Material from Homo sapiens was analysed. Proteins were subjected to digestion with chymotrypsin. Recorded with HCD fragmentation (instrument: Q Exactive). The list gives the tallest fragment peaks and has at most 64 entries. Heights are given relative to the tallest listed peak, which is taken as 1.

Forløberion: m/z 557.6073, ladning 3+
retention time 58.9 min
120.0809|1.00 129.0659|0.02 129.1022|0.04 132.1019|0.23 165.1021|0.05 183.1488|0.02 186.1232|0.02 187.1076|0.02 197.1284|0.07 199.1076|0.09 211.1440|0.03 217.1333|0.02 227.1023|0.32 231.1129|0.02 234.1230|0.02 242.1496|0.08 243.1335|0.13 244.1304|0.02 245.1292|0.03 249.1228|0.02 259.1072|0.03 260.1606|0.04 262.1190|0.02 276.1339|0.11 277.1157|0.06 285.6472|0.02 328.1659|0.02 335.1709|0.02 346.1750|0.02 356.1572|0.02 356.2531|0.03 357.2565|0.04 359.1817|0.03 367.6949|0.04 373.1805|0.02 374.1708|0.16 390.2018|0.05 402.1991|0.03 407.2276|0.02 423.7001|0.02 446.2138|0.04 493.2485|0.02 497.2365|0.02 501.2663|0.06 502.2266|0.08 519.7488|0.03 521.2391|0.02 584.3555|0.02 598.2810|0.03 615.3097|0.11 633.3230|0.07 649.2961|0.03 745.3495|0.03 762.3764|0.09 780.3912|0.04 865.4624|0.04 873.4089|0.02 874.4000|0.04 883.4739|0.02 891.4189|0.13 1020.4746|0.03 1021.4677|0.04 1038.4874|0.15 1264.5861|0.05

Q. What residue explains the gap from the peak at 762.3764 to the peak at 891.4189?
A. The gap equals 129.0425 and corresponds to glutamate (E), which has a residue mass of 129.0426.

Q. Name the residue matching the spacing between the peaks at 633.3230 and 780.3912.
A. That is a gap of 147.0682, so it matches phenylalanine (F) (residue mass 147.0684).

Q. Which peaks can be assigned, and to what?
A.
132.1019 → y1 +L
260.1606 → y2 +Q
407.2276 → y3 +F
633.3230 → y5 +PE
780.3912 → y6 +F
402.1991 → b4
501.2663 → b5 +V
615.3097 → b6 +N
762.3764 → b7 +F
891.4189 → b8 +E
446.2138 → b8²⁺
1038.4874 → b9 +F
519.7488 → b9²⁺
1264.5861 → b11 +PE
242.1496 → y2-H2O
243.1335 → y2-NH3
390.2018 → y3-NH3
598.2810 → b6-NH3
745.3495 → b7-NH3
373.1805 → b7-NH3²⁺
873.4089 → b8-H2O
874.4000 → b8-NH3
1020.4746 → b9-H2O
1021.4677 → b9-NH3
186.1232 → internal GK
199.1076 → internal PE-CO
217.1333 → internal FP-CO
227.1023 → internal PE
234.1230 → internal NF-CO
244.1304 → internal KD
245.1292 → internal FP
249.1228 → internal FE-CO
259.1072 → internal FE-H2O
262.1190 → internal NF
276.1339 → internal FQ
277.1157 → internal FE
356.1572 → internal EFP-H2O
374.1708 → internal EFP
502.2266 → internal PEFQ
521.2391 → internal FEFP
120.0809 → F immonium

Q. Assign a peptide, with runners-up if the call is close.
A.
- TGKDVNFEFPEFQL [99%]